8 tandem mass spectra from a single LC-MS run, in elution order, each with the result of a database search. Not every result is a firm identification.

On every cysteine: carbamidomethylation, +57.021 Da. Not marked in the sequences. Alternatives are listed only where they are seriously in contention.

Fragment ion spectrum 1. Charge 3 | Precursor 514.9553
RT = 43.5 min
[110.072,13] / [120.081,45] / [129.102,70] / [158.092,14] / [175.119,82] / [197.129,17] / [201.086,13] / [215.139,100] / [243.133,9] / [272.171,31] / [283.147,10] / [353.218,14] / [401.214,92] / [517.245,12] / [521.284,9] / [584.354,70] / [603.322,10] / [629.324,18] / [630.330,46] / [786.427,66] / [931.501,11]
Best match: unknown

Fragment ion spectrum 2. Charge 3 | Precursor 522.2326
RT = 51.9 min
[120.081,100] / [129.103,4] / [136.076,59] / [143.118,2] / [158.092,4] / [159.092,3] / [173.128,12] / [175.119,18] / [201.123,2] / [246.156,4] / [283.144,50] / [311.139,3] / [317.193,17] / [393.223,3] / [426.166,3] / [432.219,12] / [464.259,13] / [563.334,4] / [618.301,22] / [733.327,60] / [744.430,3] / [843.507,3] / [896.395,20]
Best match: not identified

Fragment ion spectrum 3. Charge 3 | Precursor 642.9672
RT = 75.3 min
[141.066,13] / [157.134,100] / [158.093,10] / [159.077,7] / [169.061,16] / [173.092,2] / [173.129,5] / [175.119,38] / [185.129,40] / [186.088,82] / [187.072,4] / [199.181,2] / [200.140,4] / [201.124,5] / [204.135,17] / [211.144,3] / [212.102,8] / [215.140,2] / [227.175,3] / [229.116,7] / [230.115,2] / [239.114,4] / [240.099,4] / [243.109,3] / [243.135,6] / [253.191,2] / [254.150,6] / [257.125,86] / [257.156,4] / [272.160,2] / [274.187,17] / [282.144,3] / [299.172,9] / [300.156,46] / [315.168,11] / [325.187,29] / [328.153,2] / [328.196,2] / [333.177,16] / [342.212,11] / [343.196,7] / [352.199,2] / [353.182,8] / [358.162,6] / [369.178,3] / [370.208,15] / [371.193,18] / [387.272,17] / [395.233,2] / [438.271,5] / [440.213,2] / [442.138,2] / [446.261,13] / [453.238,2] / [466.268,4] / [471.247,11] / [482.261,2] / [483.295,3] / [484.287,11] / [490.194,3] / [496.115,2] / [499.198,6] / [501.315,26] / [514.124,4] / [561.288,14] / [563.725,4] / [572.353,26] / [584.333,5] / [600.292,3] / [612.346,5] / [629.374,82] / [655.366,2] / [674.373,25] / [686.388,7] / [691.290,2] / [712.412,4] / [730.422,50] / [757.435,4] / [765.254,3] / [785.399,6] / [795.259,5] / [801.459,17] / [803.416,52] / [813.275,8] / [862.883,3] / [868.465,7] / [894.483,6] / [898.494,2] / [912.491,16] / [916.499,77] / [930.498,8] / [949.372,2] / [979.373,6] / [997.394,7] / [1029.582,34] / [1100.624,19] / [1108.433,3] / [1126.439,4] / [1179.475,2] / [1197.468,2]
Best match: no reliable match
Some peaks fit a peptide that may have been co-isolated: ANALLELDIEGK, charge 2, m/z 643.35; its peaks: 186.088 [b2], 204.135 [y2], 257.125 [b3], 333.177 [y3], 370.208 [b4], 446.261 [y4], 483.295 [b5], 561.288 [y5], 674.373 [y6], 803.416 [y7], 916.499 [y8], 1029.582 [y9], 1100.624 [y10]

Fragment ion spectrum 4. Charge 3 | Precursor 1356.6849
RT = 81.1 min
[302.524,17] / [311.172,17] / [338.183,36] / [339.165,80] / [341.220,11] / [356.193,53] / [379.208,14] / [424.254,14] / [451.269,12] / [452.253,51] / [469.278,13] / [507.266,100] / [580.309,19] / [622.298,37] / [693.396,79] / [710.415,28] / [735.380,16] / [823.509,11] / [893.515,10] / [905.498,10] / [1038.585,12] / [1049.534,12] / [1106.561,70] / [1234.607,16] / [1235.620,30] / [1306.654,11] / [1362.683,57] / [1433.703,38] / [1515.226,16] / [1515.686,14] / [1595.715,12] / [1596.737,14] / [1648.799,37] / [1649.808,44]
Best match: unassigned

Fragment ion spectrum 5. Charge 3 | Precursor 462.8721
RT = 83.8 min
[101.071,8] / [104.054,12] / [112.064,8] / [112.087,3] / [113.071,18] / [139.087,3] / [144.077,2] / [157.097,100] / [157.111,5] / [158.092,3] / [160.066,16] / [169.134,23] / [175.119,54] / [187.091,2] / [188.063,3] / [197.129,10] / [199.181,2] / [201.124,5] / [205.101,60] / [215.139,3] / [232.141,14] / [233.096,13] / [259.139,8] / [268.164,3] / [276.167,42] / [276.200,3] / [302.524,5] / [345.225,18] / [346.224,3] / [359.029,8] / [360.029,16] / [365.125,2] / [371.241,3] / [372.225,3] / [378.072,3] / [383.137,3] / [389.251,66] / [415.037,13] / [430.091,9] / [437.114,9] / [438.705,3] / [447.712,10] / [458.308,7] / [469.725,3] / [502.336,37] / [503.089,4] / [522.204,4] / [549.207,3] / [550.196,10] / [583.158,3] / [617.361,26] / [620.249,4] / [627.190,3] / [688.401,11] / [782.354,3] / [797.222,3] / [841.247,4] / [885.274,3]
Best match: unidentified

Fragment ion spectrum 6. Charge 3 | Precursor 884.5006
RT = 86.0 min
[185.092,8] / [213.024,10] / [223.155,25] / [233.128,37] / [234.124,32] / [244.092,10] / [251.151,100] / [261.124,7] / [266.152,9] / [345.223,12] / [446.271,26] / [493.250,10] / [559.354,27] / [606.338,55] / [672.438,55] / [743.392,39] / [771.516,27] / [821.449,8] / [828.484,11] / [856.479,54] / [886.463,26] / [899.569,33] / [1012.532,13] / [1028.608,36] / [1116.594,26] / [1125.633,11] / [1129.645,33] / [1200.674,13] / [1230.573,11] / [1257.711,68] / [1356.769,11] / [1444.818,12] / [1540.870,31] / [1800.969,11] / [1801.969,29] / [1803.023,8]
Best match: unassigned

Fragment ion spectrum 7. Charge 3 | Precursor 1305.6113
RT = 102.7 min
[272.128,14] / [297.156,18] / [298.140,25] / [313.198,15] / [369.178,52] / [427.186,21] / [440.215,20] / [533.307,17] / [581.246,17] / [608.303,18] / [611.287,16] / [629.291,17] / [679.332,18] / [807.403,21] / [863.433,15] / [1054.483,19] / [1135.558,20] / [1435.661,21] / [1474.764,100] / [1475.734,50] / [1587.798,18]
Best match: unidentified

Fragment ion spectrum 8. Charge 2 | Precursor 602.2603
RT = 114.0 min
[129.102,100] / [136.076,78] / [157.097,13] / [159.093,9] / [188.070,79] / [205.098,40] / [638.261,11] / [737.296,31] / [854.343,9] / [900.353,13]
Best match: no peptide assigned

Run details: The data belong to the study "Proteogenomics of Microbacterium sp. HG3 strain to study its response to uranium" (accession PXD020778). The origin of the sample is Microbacterium sp. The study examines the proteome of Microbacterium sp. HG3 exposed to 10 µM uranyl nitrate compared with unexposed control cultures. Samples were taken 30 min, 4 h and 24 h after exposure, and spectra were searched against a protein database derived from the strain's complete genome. Conditions of this sample: strain: HG3. The protein sample was treated with trypsin for digestion. Acquisition was done on Q Exactive HF.